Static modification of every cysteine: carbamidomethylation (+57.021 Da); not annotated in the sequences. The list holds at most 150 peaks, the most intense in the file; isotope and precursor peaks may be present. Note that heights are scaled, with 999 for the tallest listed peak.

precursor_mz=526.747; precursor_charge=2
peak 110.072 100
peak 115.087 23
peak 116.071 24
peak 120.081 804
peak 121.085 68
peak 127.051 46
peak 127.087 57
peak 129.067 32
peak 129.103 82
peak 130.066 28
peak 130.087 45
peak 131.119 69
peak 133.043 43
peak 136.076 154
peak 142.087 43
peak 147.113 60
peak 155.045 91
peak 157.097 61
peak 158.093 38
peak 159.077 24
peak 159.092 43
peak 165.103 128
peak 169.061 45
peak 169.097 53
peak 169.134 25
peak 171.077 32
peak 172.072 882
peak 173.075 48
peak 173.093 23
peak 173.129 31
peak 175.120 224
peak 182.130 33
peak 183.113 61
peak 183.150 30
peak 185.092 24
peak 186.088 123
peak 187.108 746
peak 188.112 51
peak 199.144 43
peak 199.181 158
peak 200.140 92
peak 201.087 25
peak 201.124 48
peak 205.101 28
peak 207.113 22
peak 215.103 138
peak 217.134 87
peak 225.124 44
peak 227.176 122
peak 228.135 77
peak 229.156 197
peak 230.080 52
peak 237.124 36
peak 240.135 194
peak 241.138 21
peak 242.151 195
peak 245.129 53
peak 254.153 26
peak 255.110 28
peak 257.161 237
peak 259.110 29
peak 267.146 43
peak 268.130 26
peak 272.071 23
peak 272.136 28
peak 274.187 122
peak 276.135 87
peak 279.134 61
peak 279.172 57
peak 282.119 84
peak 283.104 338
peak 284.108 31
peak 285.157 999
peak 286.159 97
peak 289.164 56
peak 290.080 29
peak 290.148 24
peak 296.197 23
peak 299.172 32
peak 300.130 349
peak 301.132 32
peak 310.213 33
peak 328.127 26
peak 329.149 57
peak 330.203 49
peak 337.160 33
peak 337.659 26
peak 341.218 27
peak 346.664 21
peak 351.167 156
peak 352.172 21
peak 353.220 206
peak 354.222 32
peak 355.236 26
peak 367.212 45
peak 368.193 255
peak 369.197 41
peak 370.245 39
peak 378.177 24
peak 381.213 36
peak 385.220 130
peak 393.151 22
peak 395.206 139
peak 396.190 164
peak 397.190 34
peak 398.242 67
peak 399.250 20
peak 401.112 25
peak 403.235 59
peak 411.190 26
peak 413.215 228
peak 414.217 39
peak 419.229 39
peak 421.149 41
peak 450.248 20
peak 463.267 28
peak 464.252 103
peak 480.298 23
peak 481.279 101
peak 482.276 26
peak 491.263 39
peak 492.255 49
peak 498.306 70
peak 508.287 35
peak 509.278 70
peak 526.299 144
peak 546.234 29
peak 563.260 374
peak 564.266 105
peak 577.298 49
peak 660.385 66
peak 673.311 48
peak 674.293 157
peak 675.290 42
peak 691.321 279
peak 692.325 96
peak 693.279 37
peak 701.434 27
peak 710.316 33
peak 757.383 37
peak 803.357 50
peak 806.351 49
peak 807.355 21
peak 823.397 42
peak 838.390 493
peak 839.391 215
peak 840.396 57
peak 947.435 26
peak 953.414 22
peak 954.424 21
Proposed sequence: DVFQCEVR (99%)
Molecular formula: C44H69N13O15S | Explained intensity: 33% | Precursor neutral mass: 1051.479 Da | Order not shown by the fragments: D1-V2
Interpreted peaks: 175.120 y1 +R | 274.187 y2 +V | 403.235 y3 +E | 563.260 y4 +C | 691.321 y5 +Q | 838.390 y6 +F | 215.103 b2 +DV | 158.093 y1-NH3 | 257.161 y2-NH3 | 385.220 y3-H2O | 546.234 y4-NH3 | 673.311 y5-H2O | 674.293 y5-NH3 | 337.160 y5-H2O^2+ | 411.190 y6-NH3^2+ | 187.108 a2 | 120.081 Imm-F | 133.043 Imm-C(cam) | 121.085 Imm-F isotope | 188.112 a2 isotope | 337.659 y5-H2O^2+ isotope | 564.266 y4 isotope | 675.290 y5-NH3 isotope | 692.325 y5 isotope | 839.391 y6 isotope | 840.396 y6 2nd isotope

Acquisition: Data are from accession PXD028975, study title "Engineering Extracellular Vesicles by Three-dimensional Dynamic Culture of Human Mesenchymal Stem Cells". Sample species: Homo sapiens. The sample: strain: primary bone marrow mesenchymal stem cells; material: extracellular vesicles from conditioned medium; treatment: 3D dynamic aggregate culture; medium: alpha-MEM with 10% EV-depleted fetal bovine serum; extract: PEG precipitation, S-trap digest, high pH reversed-phase fractionation. Digested with trypsin. Instrument used: Q Exactive HF.